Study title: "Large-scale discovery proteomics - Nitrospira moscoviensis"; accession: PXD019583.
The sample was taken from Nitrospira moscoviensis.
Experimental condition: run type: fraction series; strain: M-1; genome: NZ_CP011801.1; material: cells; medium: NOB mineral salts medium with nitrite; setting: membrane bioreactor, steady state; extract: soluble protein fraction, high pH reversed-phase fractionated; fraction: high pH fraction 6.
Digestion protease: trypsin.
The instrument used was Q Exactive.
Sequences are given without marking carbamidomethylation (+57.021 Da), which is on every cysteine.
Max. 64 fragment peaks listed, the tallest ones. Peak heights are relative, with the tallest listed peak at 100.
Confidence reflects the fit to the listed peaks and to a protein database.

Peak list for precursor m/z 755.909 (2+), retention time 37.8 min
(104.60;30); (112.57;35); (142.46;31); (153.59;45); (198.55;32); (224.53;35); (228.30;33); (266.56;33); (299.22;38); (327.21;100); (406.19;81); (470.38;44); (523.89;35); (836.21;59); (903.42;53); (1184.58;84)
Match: IGRPLAPLTADCAR - about even, 60%; or another sequence or form - about even, 40%
Peaks accounted for:
299.22 → a3
327.21 → b3
406.19 → y3
903.42 → y8